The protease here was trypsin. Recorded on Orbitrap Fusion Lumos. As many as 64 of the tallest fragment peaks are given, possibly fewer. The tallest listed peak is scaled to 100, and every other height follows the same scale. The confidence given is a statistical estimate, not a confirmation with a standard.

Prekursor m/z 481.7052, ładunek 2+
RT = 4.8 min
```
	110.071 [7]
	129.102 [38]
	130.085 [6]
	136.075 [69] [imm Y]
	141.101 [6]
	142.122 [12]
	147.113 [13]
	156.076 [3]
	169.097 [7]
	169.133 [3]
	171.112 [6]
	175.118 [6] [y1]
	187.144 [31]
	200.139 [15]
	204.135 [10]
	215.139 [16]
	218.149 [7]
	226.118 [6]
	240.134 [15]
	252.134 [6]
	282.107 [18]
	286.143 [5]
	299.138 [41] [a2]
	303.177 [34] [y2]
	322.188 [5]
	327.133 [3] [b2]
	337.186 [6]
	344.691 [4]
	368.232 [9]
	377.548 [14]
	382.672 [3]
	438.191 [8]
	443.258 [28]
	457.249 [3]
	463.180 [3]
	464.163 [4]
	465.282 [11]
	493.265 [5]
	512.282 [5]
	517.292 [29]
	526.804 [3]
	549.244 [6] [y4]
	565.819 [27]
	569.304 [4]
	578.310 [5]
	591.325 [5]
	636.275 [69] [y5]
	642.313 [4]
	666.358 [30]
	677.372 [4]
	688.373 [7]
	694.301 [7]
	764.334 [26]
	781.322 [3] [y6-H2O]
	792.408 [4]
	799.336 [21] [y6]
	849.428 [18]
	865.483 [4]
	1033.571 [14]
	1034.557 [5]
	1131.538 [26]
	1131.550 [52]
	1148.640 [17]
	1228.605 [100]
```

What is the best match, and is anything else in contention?
YYSMDQR
Assignment confidence: 0.95
Other contenders: none